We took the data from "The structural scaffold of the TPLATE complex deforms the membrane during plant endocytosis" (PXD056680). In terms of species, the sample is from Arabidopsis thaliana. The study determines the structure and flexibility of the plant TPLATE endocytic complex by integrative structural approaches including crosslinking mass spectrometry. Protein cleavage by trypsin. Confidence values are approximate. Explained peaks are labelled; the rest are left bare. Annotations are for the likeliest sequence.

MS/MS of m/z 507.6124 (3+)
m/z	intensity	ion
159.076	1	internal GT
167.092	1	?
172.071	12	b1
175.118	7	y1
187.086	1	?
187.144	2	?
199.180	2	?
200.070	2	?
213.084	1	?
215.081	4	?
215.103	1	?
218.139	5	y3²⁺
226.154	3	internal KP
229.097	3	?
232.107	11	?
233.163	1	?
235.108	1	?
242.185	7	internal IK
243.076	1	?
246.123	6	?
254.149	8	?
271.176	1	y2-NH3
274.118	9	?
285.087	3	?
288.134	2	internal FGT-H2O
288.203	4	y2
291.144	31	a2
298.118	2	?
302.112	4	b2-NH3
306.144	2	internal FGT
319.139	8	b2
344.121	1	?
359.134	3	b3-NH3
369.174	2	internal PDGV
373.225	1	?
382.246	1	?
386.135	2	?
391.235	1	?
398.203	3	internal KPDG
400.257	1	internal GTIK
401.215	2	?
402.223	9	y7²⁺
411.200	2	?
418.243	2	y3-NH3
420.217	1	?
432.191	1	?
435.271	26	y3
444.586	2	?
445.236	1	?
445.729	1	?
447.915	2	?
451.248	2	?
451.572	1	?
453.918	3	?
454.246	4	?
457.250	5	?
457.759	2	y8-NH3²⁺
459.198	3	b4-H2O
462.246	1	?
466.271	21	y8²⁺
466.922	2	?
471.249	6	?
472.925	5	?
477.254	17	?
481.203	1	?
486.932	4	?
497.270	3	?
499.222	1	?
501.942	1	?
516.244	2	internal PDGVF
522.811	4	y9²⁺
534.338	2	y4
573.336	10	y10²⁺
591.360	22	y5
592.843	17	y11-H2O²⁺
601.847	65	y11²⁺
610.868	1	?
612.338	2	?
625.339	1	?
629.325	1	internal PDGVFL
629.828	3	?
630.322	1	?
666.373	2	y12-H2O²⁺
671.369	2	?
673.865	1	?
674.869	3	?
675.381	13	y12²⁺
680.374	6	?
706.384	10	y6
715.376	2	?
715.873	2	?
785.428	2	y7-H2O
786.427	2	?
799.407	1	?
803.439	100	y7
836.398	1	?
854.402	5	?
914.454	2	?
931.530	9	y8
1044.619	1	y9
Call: [Carbamidomethyl]-NFGTIKPDGVFLR (high)
Modified residues: carbamidomethylation on the N-terminus | Precursor mass error: +0.4 ppm | Cleavages seen: 12 of 12 | Stretches of unproven order: none